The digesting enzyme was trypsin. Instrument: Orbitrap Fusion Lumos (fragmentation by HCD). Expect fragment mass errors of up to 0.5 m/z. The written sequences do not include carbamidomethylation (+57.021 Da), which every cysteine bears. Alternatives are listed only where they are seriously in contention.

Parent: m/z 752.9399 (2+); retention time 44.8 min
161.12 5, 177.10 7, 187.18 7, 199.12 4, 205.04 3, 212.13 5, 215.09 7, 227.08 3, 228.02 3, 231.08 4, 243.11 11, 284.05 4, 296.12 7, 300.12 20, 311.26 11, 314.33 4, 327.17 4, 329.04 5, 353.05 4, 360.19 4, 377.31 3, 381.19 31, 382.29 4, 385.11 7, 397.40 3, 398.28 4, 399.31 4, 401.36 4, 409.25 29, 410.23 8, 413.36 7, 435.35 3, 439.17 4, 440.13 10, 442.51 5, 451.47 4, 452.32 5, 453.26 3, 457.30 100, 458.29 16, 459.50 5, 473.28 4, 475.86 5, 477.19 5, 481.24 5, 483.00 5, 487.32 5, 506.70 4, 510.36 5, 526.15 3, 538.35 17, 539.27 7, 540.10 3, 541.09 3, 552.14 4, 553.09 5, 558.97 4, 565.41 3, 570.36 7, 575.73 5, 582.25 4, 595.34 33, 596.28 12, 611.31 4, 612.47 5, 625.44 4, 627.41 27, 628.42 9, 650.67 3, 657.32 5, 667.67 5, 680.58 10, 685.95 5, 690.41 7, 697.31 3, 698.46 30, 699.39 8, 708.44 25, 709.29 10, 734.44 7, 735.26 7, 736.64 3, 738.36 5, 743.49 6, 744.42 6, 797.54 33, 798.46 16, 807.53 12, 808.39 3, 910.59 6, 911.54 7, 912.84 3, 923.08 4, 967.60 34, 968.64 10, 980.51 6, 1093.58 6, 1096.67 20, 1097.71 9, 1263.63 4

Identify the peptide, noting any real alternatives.
(-17.03)-QAIIEGIVAGIPNVK
Confidence in the match: 0.99

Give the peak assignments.
457.30 [y4]; 967.60 [y10]; 595.34 [b6]; 797.54 [y8]; 381.19 [a4]; 698.46 [y7]; 409.25 [b4]; 627.41 [y6]; 708.44 [b7]; 1096.67 [y11]; 538.35 [b5]; 458.29 [y4 13C]; 798.46 [y8 13C]; 596.28 [b6 13C]; 807.53 [b8]; 968.64 [y10 13C]; 709.29 [b7 13C]; 628.42 [y6 13C]; 1097.71 [y11 13C]; 699.39 [y7 13C]; 410.23 [b4 13C]; 690.41 [b7-H2O]; 539.27 [b5 13C]; 570.36 [y5]; 296.12 [b3]; 910.59 [y9]; 510.36 [a5]; 360.19 [y3]; 808.39 [b8 13C]

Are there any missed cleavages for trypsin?
There are none.

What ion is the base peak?
The signal at m/z 457.30 is annotated y4: the last 4 residues (PNVK), charge 1+.

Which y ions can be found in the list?
y3, y4, y5, y6, y7, y8, y9, y10 and y11.